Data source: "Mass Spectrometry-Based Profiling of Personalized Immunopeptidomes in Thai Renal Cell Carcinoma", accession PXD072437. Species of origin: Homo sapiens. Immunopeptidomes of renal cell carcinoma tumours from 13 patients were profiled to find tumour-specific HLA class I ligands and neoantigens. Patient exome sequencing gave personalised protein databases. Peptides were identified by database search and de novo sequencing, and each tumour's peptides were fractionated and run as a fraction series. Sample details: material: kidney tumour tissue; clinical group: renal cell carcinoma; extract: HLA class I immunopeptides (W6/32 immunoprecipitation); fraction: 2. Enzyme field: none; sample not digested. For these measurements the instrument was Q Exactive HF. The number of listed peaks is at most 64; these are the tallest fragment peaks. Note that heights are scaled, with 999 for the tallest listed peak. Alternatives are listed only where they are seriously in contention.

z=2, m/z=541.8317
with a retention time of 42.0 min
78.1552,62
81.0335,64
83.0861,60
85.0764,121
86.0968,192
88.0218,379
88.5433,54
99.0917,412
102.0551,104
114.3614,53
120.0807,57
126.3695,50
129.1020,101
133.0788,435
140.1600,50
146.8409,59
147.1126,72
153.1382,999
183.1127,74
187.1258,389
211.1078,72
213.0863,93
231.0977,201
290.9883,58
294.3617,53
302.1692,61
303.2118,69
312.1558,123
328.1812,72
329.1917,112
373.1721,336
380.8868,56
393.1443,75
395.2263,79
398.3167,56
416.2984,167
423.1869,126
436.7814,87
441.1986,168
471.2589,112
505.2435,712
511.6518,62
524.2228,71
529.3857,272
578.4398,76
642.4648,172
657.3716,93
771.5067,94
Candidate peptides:
1) [-17.0265]-QVTELLLRK (confidence 0.99)
Calculated mass: 1081.6495 Da; Precursor mass error: -0.6 ppm; Cleavages seen: 7 of 8; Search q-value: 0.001; Taxon: Homo sapiens; Order not fixed by the main ion series: Q1-V2
Peak identities:
78.1552,62 (none)
81.0335,64 (none)
83.0861,60 (none)
85.0764,121 (none)
86.0968,192 (imm. L/I)
88.0218,379 (none)
88.5433,54 (none)
99.0917,412 (none)
102.0551,104 (imm. E)
114.3614,53 (none)
120.0807,57 (none)
126.3695,50 (none)
129.1020,101 (y1-H2O)
133.0788,435 (none)
140.1600,50 (none)
146.8409,59 (none)
147.1126,72 (y1)
153.1382,999 (none)
183.1127,74 (a2)
187.1258,389 (none)
211.1078,72 (b2)
213.0863,93 (none)
231.0977,201 (none)
290.9883,58 (none)
294.3617,53 (none)
302.1692,61 (none)
303.2118,69 (y2)
312.1558,123 (b3)
328.1812,72 (none)
329.1917,112 (none)
373.1721,336 (none)
380.8868,56 (none)
393.1443,75 (none)
395.2263,79 (none)
398.3167,56 (none)
416.2984,167 (y3)
423.1869,126 (b4-H2O)
436.7814,87 (y7++)
441.1986,168 (b4)
471.2589,112 (none)
505.2435,712 (none)
511.6518,62 (none)
524.2228,71 (none)
529.3857,272 (y4)
578.4398,76 (none)
642.4648,172 (y5)
657.3716,93 (none)
771.5067,94 (y6)